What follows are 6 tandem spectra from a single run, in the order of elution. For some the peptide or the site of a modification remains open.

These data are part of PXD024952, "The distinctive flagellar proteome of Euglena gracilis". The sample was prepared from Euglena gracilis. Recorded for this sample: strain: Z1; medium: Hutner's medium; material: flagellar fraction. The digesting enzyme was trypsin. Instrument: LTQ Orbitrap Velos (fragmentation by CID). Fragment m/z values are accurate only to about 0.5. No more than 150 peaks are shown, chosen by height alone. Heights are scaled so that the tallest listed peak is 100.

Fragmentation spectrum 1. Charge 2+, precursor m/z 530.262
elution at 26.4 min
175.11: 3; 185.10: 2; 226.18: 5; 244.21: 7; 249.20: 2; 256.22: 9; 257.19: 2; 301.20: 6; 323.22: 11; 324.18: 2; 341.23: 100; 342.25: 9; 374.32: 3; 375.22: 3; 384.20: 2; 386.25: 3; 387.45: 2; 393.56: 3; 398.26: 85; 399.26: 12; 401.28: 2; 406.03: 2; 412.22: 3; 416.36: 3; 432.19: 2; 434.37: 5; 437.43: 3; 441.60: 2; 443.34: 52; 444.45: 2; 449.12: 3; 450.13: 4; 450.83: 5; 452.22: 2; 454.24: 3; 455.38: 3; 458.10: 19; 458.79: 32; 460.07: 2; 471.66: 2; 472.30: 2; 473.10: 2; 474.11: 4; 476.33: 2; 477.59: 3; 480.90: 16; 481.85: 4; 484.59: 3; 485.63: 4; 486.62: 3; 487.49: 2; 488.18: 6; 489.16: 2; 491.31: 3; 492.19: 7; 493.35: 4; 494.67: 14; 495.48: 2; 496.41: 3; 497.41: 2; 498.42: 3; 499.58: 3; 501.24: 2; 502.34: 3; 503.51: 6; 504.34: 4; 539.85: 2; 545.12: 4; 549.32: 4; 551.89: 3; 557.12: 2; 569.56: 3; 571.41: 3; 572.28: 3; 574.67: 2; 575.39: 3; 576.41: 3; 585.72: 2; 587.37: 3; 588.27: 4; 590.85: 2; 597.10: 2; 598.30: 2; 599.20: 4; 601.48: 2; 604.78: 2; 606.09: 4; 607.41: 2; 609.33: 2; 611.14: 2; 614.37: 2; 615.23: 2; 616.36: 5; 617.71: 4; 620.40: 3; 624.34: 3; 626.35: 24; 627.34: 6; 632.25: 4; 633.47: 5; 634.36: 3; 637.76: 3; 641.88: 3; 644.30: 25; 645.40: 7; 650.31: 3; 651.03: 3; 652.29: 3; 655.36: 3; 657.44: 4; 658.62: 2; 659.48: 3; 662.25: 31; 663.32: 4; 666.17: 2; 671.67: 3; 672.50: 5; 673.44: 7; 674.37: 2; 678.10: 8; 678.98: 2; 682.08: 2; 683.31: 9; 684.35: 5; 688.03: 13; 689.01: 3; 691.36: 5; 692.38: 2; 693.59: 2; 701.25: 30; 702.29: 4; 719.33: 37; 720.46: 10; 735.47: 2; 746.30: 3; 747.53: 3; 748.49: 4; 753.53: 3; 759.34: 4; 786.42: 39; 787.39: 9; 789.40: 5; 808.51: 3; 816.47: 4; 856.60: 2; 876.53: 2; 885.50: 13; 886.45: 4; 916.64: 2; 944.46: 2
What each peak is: 244.21 is y2 +PK, 341.23 is y3 +P, 626.35 is y5 +D(+57.02)I, 786.42 is y6 +C(+57.02), 885.50 is y7 +V, 443.34 is y7 2+, 175.11 is b2 +SS, 719.33 is b6, 816.47 is b7 +P, 323.22 is y3-H2O, 256.22 is b3-H2O, 588.27 is b5-H2O, 701.25 is b6-H2O, 627.34 is y5 isotope, 702.29 is b6-H2O isotope, 720.46 is b6 isotope, 787.39 is y6 isotope, 886.45 is y7 isotope
Ranking:
- SSVC(+57.02)D(+57.02)IPPK	moderate

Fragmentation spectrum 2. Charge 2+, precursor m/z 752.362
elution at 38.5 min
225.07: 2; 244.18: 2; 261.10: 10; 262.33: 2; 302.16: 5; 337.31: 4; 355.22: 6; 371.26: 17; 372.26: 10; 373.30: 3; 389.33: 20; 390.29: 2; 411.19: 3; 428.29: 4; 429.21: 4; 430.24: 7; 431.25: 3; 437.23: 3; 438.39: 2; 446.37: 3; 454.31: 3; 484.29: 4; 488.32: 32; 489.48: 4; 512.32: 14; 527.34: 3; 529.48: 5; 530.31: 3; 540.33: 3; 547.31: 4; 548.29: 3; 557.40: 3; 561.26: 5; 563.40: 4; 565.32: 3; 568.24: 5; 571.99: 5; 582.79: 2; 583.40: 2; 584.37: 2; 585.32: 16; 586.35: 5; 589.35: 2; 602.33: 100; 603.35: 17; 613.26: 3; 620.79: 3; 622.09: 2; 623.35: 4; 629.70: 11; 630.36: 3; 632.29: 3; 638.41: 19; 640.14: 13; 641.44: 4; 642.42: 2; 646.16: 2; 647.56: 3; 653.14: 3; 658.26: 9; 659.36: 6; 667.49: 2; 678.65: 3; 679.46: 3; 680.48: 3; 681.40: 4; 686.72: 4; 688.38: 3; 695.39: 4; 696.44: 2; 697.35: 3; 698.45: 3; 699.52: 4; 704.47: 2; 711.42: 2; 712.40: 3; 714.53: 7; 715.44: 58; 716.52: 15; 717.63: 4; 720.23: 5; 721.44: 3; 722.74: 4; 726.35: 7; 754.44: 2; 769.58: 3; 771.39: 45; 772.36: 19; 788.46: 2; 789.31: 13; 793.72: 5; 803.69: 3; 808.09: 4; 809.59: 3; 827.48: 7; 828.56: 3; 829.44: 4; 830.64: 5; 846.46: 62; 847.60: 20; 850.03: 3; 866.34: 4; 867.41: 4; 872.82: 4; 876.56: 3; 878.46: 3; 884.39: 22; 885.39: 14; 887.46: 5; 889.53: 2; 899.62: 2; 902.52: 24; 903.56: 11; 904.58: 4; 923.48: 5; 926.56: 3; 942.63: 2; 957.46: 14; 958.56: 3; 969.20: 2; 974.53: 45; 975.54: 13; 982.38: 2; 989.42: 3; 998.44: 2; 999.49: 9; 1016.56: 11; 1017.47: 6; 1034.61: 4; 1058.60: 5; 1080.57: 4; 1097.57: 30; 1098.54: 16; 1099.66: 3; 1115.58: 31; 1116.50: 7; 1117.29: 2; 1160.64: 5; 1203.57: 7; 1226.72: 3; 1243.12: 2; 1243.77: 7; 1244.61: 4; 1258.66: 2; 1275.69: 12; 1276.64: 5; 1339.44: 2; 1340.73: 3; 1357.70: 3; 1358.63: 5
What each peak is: 261.10 is y2 +NK, 389.33 is y3 +Q, 488.32 is y4 +V, 602.33 is y5 +N, 715.44 is y6 +L, 846.46 is y7 +M, 974.53 is y8 +Q, 1160.64 is y9 +E(+57.02), 1275.69 is y10 +D, 638.41 is y10 2+, 658.26 is b5, 789.31 is b6 +M, 902.52 is b7 +L, 1016.56 is b8 +N, 1115.58 is b9 +V, 244.18 is y2-NH3, 371.26 is y3-H2O, 585.32 is y5-NH3, 698.45 is y6-NH3, 829.44 is y7-NH3, 957.46 is y8-NH3, 512.32 is b4-H2O, 640.14 is b5-H2O, 771.39 is b6-H2O, 884.39 is b7-H2O, 998.44 is b8-H2O, 999.49 is b8-NH3, 1097.57 is b9-H2O, 390.29 is y3 isotope, 489.48 is y4 isotope, 586.35 is y5-NH3 isotope, 603.35 is y5 isotope, 716.52 is y6 isotope, 847.60 is y7 isotope, 903.56 is b7 isotope, 958.56 is y8-NH3 isotope, 975.54 is y8 isotope, 1017.47 is b8 isotope, 1116.50 is b9 isotope, 1276.64 is y10 isotope
Ranking:
- EVDE(+57.02)QMLNVQNK	low
- EVD(+57.02)EQMLNVQNK	very low

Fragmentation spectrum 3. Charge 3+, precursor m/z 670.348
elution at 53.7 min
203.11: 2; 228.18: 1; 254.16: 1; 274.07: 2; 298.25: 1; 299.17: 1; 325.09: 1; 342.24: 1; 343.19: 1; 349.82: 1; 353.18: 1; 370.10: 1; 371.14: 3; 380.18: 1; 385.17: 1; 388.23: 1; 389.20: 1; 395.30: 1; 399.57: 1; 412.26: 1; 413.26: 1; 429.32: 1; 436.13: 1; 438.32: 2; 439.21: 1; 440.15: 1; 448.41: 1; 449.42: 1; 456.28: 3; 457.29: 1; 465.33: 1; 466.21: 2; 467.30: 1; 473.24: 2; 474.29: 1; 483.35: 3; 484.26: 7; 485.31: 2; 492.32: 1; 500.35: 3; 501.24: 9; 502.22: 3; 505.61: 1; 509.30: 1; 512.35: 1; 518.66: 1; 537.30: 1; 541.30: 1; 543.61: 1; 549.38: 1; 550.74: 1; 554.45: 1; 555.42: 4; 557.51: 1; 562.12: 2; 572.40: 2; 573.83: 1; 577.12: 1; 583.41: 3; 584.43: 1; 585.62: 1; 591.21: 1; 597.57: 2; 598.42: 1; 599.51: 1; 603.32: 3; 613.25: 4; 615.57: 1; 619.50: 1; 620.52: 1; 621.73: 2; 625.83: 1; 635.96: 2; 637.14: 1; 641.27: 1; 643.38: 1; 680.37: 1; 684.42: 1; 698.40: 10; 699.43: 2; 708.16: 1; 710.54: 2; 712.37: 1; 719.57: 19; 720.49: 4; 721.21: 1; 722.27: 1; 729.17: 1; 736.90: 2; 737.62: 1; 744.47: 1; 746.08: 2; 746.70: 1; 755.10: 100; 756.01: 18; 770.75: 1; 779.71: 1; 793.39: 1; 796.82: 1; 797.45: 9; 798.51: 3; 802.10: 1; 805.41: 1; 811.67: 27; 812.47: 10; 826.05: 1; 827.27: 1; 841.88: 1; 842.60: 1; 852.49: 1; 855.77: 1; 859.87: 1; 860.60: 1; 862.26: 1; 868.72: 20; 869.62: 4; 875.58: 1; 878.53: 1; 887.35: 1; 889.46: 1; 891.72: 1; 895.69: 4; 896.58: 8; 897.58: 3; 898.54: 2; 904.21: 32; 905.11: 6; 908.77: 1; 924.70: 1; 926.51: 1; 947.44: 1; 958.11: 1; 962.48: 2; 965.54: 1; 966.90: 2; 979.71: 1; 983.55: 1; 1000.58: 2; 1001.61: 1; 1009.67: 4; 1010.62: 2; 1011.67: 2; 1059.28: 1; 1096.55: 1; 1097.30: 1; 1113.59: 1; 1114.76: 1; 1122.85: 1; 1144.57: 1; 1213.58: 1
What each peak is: 583.41 is y5, 698.40 is y6 +N(+0.98), 797.45 is y7 +V, 896.58 is y8 +V, 1009.67 is y9 +I, 719.57 is y13 2+, 755.10 is y14 2+ +A, 811.67 is y15 2+ +L, 868.72 is y16 2+ +N, 904.21 is y17 2+ +A, 274.07 is b3 +SDA, 501.24 is b5 +NL, 1000.58 is b10, 710.54 is y13-H2O 2+, 746.08 is y14-H2O 2+, 371.14 is b4-NH3, 483.35 is b5-H2O, 484.26 is b5-NH3, 485.31 is b5-NH3 isotope, 502.22 is b5 isotope, 584.43 is y5 isotope, 699.43 is y6 isotope, 798.51 is y7 isotope, 897.58 is y8 isotope, 1001.61 is b10 isotope, 1010.62 is y9 isotope
Ranking:
- SDANLAEADIIVVN(+0.98)GHEIK	high
Cleavages seen: 10 of 18; Residues whose order the peaks leave open: S1-D2, E7-I10, G15-K19

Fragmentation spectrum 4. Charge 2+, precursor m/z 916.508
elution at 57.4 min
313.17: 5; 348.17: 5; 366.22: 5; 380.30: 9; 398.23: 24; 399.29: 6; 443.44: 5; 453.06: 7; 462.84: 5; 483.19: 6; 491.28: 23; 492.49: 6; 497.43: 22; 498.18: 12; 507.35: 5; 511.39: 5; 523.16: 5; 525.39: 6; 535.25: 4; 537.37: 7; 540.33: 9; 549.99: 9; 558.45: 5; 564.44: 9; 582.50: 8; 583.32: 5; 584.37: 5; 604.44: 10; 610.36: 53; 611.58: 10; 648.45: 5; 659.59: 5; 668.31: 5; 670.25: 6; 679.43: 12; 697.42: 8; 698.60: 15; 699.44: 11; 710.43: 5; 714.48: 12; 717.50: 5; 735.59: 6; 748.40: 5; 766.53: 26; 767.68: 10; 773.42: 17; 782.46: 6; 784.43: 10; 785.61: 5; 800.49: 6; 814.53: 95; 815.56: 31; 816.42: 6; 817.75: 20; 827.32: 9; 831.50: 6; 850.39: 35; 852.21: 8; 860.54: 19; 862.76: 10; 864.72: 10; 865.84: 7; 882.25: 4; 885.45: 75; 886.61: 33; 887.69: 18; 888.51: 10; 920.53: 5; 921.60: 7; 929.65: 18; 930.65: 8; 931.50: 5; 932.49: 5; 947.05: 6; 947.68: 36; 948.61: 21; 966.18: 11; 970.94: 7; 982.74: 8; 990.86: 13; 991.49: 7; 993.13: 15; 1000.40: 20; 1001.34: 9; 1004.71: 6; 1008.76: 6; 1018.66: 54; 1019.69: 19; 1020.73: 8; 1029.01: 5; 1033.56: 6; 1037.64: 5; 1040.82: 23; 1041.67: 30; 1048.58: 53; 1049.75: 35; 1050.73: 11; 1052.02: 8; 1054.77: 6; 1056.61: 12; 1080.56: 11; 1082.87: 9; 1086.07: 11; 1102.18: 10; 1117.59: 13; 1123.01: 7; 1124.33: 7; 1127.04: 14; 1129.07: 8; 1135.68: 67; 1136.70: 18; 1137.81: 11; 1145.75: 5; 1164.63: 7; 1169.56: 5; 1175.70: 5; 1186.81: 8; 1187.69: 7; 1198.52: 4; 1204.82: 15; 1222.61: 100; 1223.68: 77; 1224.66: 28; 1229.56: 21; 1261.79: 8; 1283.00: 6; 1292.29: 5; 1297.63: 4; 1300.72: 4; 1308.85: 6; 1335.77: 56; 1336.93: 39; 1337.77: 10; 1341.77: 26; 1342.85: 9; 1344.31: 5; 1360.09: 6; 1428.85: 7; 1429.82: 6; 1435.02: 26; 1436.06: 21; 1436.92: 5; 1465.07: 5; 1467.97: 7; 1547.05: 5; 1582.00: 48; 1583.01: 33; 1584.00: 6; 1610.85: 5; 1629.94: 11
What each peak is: 491.28 is y4, 604.44 is y5 +I, 717.50 is y6 +I, 814.53 is y7 +P, 885.45 is y8 +A, 1048.58 is y9 +Y, 1135.68 is y10 +S, 1222.61 is y11 +S, 1335.77 is y12 +L, 1582.00 is y14 +FV, 398.23 is b3 +IHF, 497.43 is b4 +V, 610.36 is b5 +L, 697.42 is b6 +S, 784.43 is b7 +S, 947.68 is b8 +Y, 1018.66 is b9 +A, 1341.77 is b12 +PII, 1428.85 is b13 +S, 1117.59 is y10-H2O, 380.30 is b3-H2O, 679.43 is b6-H2O, 766.53 is b7-H2O, 582.50 is a5, 399.29 is b3 isotope, 767.68 is b7-H2O isotope, 785.61 is b7 isotope, 815.56 is y7 isotope, 886.61 is y8 isotope, 948.61 is b8 isotope, 1019.69 is b9 isotope, 1049.75 is y9 isotope, 1136.70 is y10 isotope, 1223.68 is y11 isotope, 1336.93 is y12 isotope, 1342.85 is b12 isotope, 1429.82 is b13 isotope, 1583.01 is y14 isotope
Ranking:
- IHFVLSSYAPIISAE(+57.02)K	moderate

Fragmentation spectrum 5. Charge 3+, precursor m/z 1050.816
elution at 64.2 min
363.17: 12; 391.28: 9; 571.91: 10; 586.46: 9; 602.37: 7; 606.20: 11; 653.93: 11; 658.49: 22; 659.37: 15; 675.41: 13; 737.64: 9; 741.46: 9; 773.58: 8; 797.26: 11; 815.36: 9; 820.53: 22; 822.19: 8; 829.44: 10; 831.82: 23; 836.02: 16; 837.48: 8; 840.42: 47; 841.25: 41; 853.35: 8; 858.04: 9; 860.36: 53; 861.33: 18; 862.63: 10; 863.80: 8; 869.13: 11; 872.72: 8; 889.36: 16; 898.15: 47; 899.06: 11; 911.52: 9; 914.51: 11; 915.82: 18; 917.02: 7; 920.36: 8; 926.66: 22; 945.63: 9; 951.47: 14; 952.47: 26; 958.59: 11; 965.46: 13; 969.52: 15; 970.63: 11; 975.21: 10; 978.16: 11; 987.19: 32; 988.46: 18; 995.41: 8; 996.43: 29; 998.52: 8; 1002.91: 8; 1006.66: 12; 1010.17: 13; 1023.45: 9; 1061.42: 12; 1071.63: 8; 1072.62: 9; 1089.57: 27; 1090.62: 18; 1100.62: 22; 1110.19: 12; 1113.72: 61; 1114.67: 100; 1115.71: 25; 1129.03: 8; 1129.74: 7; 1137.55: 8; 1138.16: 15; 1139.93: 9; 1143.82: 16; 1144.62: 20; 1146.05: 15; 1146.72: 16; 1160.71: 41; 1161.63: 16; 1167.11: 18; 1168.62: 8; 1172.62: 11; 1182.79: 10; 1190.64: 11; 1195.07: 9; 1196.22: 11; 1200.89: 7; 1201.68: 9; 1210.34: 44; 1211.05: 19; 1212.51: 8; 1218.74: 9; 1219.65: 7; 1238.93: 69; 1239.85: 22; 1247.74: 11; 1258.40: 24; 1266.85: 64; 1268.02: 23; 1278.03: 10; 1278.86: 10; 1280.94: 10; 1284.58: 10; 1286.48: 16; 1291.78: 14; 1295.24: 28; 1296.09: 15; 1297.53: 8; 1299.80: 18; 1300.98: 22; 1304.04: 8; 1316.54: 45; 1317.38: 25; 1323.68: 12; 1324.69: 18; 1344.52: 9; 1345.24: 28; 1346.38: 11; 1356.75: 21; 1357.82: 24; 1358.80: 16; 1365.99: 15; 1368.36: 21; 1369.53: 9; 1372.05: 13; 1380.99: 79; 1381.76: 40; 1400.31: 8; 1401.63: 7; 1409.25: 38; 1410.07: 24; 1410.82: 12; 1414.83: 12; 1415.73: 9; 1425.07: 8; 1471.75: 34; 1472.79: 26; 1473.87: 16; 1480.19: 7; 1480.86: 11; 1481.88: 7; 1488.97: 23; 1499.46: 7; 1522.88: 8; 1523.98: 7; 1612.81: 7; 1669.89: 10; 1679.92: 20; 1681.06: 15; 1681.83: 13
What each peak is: none made
Ranking: no peptide assigned

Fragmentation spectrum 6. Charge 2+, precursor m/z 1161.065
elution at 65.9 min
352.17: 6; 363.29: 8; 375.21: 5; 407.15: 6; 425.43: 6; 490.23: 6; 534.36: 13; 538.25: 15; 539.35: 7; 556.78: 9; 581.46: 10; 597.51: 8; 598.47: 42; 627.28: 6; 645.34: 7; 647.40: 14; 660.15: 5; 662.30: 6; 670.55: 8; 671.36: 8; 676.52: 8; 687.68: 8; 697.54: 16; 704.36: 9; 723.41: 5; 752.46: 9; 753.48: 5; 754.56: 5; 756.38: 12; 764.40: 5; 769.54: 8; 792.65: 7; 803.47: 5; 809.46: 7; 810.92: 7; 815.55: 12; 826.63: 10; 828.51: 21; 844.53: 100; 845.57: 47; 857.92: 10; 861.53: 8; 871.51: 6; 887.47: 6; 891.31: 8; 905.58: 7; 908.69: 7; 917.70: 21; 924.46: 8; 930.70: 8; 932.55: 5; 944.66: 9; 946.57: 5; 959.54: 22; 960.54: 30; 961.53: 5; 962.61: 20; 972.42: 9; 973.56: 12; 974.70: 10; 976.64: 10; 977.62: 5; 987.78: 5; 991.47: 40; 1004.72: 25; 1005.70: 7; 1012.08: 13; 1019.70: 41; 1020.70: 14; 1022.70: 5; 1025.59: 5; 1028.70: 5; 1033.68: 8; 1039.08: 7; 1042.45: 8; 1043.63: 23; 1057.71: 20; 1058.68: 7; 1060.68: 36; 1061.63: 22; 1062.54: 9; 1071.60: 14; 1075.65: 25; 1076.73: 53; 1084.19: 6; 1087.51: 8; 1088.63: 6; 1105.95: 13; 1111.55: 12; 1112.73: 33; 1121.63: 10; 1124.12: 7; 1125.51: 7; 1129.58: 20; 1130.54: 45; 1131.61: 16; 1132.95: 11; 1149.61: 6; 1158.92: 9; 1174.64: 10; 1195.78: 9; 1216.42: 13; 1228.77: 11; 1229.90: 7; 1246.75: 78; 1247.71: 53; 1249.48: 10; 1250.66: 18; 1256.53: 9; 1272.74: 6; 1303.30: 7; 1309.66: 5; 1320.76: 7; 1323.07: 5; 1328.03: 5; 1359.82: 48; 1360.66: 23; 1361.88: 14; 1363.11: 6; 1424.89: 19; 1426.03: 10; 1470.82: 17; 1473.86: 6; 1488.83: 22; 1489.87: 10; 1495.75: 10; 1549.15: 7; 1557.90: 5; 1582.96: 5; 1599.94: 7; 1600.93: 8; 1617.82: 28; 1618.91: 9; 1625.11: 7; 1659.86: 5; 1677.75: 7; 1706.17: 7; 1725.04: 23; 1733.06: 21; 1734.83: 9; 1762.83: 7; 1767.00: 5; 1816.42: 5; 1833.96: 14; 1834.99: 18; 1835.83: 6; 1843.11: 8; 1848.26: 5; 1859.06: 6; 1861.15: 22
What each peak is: 598.47 is y4, 697.54 is y5 +V, 844.53 is y6 +F, 959.54 is y7 +D, 1060.68 is y8 +T, 1246.75 is y10 +VS, 1359.82 is y11 +L, 1488.83 is y12 +E, 1617.82 is y13 +E, 1733.06 is y14 +D, 1833.96 is y15 +T, 917.70 is y15 2+, 1019.70 is y17 2+ +GF, 1132.95 is y19 2+ +IL, 704.36 is b7, 962.61 is b9 +EE, 1075.65 is b10 +L, 1174.64 is b11 +V, 1861.15 is b17, 1043.63 is y8-NH3, 1470.82 is y12-H2O, 1599.94 is y13-H2O, 815.55 is b8-H2O, 944.66 is b9-H2O, 1057.71 is b10-H2O, 1843.11 is b17-H2O, 676.52 is a7, 845.57 is y6 isotope, 1058.68 is b10-H2O isotope, 1061.63 is y8 isotope, 1247.71 is y10 isotope, 1360.66 is y11 isotope, 1489.87 is y12 isotope, 1618.91 is y13 isotope, 1834.99 is y15 isotope
Ranking:
- GILGFTDEELVSTDFVHD(+57.02)NR	low
- GILGFTDEELVSTDFVH(+57.02)DNR	very low